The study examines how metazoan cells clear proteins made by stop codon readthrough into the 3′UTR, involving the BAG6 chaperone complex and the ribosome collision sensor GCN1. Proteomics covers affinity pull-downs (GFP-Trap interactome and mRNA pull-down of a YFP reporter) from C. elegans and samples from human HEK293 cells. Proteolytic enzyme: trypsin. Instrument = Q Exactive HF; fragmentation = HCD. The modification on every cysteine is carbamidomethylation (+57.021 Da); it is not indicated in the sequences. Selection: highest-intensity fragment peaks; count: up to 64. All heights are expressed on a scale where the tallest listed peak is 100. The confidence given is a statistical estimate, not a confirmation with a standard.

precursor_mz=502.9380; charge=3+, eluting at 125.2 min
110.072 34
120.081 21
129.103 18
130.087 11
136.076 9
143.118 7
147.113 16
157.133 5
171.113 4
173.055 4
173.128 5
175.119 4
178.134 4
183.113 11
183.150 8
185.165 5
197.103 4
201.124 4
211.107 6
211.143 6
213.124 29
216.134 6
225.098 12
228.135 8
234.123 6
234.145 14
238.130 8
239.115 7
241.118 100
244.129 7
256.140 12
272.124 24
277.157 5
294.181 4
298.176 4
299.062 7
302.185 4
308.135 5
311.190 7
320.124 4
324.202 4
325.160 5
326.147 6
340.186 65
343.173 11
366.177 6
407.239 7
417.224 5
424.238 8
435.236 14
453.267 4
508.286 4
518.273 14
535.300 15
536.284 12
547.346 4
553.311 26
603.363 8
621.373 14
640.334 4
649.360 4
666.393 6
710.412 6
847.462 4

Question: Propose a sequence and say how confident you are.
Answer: LNFDGLHYLTVSK, high, 99%

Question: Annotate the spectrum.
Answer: {"y1+": 147.113, "y2+": 234.145, "y5+": 547.346, "y6+": 710.412, "y7+": 847.462, "y7++": 424.238, "y11++": 640.334, "b2+": 228.135, "y1-H2O+": 129.103, "y1-NH3+": 130.087, "y2-H2O+": 216.134, "b2-NH3+": 211.107, "FDG internal": 320.124, "immonium H": 110.072, "immonium F": 120.081, "immonium Y": 136.076}

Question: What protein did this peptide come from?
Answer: Kettin homolog (ketn-1, V6CLP5, Caenorhabditis elegans), residues 4146 to 4158.